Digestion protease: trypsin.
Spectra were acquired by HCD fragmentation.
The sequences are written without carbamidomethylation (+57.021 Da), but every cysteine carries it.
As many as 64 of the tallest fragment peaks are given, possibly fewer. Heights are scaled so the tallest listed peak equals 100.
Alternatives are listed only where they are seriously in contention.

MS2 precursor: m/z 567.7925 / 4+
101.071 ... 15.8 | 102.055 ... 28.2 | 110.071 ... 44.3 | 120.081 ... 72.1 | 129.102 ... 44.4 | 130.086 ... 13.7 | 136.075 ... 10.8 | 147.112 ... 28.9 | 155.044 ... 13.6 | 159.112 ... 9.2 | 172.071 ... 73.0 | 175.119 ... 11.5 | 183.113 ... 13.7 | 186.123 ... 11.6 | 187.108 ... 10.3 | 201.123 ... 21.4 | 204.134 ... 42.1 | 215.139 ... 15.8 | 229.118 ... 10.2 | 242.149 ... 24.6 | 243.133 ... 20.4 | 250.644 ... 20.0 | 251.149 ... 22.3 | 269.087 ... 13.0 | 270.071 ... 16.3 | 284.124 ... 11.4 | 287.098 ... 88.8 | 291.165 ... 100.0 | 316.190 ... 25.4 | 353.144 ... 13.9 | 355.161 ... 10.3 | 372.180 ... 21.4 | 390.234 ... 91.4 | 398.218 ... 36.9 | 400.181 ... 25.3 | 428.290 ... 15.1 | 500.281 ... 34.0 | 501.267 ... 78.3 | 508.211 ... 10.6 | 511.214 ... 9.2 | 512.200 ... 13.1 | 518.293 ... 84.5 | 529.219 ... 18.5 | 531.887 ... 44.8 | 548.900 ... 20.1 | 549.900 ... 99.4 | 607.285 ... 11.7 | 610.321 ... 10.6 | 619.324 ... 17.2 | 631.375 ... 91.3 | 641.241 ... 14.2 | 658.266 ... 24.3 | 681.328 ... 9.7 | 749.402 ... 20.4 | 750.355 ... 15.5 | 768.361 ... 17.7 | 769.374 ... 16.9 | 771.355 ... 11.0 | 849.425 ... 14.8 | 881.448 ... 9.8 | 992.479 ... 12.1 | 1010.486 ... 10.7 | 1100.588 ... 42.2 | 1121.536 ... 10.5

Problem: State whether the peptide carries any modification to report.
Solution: No, none.

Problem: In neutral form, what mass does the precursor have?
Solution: The m/z less the proton mass (1.00728), all multiplied by 4, is 2267.141 Da.

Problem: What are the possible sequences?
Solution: NGDLEEIFLHPGESVIQVSGK
Certainty: near certain, 99%

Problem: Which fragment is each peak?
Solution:
y3 291.17
y4 390.23
y6 631.38
b3 287.10
y5 518.29
y5-NH3 501.27
b2 172.07
imm. F 120.08
y1-H2O 129.10
imm. H 110.07
y11 1100.59
y2 204.13
internal FLH 398.22
y5-H2O 500.28
y1 147.11
imm. E 102.06
y6^2 316.19
b4 400.18
internal IQ 242.15
b6 658.27
internal LH 251.15
internal DL-CO 201.12
internal LE 243.13
y14^2 749.40
y5-H2O^2 250.64
b5 529.22
y12^2 619.32
b3-NH3 270.07
internal LE-CO 215.14
imm. Q 101.07
b6-NH3 641.24
y1-NH3 130.09
b2-NH3 155.04
b5-NH3 512.20
b3-H2O 269.09
y2-H2O 186.12
internal PGE 284.12
b7 771.36
y12-H2O^2 610.32
y2-NH3 187.11
internal DL 229.12
b5-H2O 511.21

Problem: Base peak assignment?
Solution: The peak at m/z 291.165 belongs to y3, i.e. the last 3 residues (SGK), charge 1+.

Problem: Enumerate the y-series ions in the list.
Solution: y1, y2, y3, y4, y5, y6, y11, y12 and y14.